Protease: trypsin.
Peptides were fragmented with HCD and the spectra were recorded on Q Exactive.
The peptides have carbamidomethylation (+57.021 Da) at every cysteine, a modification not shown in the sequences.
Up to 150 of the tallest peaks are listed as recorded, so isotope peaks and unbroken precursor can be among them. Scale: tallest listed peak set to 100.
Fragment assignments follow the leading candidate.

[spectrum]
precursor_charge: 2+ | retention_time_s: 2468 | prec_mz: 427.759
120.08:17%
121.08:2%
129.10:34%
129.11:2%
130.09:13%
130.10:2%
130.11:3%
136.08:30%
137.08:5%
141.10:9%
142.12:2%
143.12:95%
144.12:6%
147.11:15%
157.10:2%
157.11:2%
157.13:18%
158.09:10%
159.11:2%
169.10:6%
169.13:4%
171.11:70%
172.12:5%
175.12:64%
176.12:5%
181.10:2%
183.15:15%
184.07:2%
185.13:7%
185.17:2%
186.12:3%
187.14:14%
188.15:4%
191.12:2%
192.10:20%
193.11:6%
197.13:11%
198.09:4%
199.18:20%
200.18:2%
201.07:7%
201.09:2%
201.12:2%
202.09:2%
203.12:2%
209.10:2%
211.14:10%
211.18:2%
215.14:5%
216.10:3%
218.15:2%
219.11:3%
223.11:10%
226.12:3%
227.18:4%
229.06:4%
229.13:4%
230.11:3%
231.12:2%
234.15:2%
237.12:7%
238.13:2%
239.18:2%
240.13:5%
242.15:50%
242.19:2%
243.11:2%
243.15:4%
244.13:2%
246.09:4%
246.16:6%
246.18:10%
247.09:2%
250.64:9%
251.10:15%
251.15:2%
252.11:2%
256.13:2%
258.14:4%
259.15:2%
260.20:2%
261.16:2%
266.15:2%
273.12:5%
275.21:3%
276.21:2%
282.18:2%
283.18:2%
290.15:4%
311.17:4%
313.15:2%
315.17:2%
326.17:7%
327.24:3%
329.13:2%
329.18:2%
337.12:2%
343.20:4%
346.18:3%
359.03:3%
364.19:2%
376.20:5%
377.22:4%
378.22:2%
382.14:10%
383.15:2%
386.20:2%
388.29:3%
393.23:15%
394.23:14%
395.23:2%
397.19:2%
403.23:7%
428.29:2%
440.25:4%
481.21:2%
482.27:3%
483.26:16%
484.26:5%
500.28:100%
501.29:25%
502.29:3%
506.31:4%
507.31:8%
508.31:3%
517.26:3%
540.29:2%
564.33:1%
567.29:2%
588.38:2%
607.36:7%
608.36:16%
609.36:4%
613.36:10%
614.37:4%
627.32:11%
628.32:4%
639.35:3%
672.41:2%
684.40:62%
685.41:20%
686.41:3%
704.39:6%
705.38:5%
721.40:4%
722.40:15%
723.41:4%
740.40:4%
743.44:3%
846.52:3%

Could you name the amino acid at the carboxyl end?
The residue is arginine (R).

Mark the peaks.
129.11,imm(R)
143.12,a(2)
144.12,a(2) M+1
157.11,y(1)-H2O
157.13,internal AI-CO
158.09,y(1)-NH3
171.11,b(2)
172.12,b(2) M+1
175.12,y(1)
176.12,y(1) M+1
183.15,internal IP-CO
185.13,internal AI
211.14,internal IP
242.15,b(3)
243.15,b(3) M+1
250.64,y(4)^2+
251.15,y(4)^2+ M+1
273.12,y(2)-NH3
282.18,internal AIP
290.15,y(2)
326.17,internal PLD
386.20,y(3)-NH3
403.23,y(3)
482.27,y(4)-H2O
483.26,y(4)-NH3
484.26,y(4)-NH3 M+1
500.28,y(4)
501.29,y(4) M+1
502.29,y(4) M+2
613.36,y(5)
614.37,y(5) M+1
684.40,y(6)
685.41,y(6) M+1
686.41,y(6) M+2

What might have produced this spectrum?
{"AVAIPLDR": "confident"}

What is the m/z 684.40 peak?
m/z: 684.40 | Ion: y(6) | Description: the last 6 residues (AIPLDR), charge 1+